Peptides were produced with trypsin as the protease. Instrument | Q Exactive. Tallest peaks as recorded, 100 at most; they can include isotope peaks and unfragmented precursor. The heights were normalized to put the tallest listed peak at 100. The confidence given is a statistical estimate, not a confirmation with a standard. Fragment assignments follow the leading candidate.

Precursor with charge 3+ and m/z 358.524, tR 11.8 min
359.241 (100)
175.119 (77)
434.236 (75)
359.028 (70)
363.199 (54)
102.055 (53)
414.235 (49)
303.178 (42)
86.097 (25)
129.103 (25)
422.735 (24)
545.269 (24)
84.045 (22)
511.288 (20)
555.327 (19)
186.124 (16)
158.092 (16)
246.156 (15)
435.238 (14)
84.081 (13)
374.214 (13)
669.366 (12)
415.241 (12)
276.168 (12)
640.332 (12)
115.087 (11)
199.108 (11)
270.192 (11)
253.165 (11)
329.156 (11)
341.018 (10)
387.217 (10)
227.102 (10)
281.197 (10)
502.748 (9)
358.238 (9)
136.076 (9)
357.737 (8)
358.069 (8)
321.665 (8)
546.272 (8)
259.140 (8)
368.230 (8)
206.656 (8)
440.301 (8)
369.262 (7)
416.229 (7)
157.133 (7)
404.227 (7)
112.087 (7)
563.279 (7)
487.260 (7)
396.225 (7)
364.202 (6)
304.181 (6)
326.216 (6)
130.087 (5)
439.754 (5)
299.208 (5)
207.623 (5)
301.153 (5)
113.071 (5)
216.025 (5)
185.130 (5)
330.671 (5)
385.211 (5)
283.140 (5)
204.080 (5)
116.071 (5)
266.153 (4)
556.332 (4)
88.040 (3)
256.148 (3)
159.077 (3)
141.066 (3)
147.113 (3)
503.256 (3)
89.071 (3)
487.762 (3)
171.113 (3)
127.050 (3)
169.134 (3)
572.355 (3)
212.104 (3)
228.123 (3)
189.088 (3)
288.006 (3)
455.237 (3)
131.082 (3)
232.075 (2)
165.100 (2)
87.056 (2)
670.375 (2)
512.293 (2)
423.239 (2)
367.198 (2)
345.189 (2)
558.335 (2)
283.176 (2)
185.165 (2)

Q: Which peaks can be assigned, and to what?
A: 175.119 y1 | 276.168 y2 | 363.199 y3 | 434.236 y4 | 563.279 y5 | 330.671 y6++ | 186.124 b2 | 299.208 b3 | 414.235 b4 | 207.623 b4++ | 511.288 b5 | 256.148 b5++ | 640.332 b6 | 158.092 y1-NH3 | 259.140 y2-NH3 | 345.189 y3-H2O | 416.229 y4-H2O | 545.269 y5-H2O | 321.665 y6-H2O++ | 281.197 b3-H2O | 396.225 b4-H2O | 199.108 b4-NH3++ | 131.082 internal AS-CO | 141.066 internal AS-H2O | 159.077 internal AS | 189.088 internal ST | 227.102 internal PE | 84.045 imm. E-H2O | 84.081 imm. K-NH3 | 86.097 imm. L/I | 88.040 imm. D | 102.055 imm. E | 112.087 imm. R-NH3 | 364.202 y3 13C | 415.241 b4 13C | 435.238 y4 13C | 512.293 b5 13C | 546.272 y5-H2O 13C

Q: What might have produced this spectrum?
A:
#1 GKLDPEASTR | 0.99
Another precursor seems to contribute: LRVADNTGAR (3+, m/z 358.20): 246.156 y2 | 270.192 b2 | 303.178 y3 | 369.262 b3 | 404.227 y4 | 440.301 b4 | 555.327 b5 | 669.366 b6